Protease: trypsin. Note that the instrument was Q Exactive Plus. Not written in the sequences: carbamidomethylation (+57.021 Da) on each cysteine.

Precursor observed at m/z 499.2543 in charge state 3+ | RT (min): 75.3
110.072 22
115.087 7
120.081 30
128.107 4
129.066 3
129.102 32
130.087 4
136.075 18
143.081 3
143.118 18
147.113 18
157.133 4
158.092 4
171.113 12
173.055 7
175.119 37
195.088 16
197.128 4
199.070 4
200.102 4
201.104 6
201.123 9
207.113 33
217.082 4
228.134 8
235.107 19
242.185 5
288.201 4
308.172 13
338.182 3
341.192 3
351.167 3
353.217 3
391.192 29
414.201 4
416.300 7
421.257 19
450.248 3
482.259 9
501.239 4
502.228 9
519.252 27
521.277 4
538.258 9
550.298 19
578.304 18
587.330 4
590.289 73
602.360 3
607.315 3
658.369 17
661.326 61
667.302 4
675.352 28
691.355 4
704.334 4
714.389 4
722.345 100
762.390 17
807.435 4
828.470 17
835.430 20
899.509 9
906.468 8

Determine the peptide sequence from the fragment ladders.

The precursor has m/z 499.2543 and charge 3+, which gives a neutral mass of 1494.741 Da.

y series from the C-terminal end, starting value H2O + H+ (19.018):
y1 175.119: +156.101 = R
y3 391.192: +216.073 = possibly D + T, or E + S (order not shown)
y4 519.252: +128.060 = Q
y5 590.289: +71.037 = A
y6 661.326: +71.037 = A
Remainder from the last y ion to MH+: 834.42 = an open gap

Reading the b ions from the N-terminus, with a proton (1.007) as the start:
b2 195.088: +194.081 = possibly G + H (order not shown)
b3 308.172: +113.084 = L/I
b4 421.257: +113.085 = L/I
b5 550.298: +129.041 = E
b6 607.315: +57.017 = G
b7 722.345: +115.030 = D
b8 835.430: +113.085 = L/I
b9 906.468: +71.038 = A

What the steps support is [gap 194.081]LLEGDLAAQ[gap 216.073]R; they leave the rest open. Each L may be isoleucine.

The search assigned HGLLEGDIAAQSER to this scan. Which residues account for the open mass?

HG accounts for the 194.081 gap (calc. 194.080).
SE accounts for the 216.073 gap (calc. 216.075).
The whole peptide comes to 1494.743 Da, against 1494.741 measured.

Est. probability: 0.99
Interpreted peaks: 110.072 [H immonium], 115.087 [internal-AA-CO], 143.081 [internal-AA], 143.118 [internal-GL-CO], 158.092 [y1-NH3], 171.113 [internal-GL], 173.055 [internal-GD], 175.119 [y1], 195.088 [b2], 199.070 [internal-SE-H2O], 200.102 [internal-AQ], 217.082 [internal-SE], 308.172 [b3], 391.192 [y3], 421.257 [b4], 501.239 [y4-H2O], 502.228 [y4-NH3], 519.252 [y4], 538.258 [y10^2], 550.298 [b5], 590.289 [y5], 607.315 [b6], 661.326 [y6], 704.334 [b7-H2O], 722.345 [b7], 807.435 [a8], 835.430 [b8], 906.468 [b9]